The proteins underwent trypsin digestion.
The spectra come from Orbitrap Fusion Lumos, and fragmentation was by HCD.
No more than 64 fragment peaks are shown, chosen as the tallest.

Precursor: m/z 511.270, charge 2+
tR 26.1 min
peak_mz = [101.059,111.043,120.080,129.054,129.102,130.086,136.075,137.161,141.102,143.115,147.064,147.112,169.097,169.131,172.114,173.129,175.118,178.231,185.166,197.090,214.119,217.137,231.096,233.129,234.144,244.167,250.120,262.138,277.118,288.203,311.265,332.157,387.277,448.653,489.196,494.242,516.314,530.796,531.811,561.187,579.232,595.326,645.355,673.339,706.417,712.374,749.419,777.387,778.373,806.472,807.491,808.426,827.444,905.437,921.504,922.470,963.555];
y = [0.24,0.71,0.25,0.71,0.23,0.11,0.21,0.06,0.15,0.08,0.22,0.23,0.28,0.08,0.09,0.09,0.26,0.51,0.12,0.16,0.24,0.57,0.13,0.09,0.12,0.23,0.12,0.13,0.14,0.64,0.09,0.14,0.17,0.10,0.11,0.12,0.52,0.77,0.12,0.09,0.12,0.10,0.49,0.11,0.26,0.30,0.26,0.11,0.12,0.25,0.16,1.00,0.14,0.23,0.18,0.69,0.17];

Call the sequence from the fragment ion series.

A precursor at m/z 511.270 with charge 2+ means a neutral mass of 1020.525 Da.

y series, C-terminal residue first, counted from water plus a proton (19.018):
y1 175.118: +156.100 = R
y2 288.203: +113.085 = L/I
y3 387.277: +99.074 = V
y4 516.314: +129.037 = E
y5 645.355: +129.041 = E
y6 808.426: +163.071 = Y
y7 922.470: +114.044 = N
MH+ exceeds the last y ion by 99.06, corresponding to V

Assigned peptide VNYEEVIR, theoretical mass 1020.524 Da. Note that the steps do not separate L from I.

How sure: firm, 99%
Fragment annotation: 136.075 -> Y immonium, 175.118 -> y1, 197.090 -> b2-NH3, 214.119 -> b2, 288.203 -> y2, 387.277 -> y3, 489.196 -> b4-NH3, 516.314 -> y4, 645.355 -> y5, 808.426 -> y6, 905.437 -> y7-NH3, 922.470 -> y7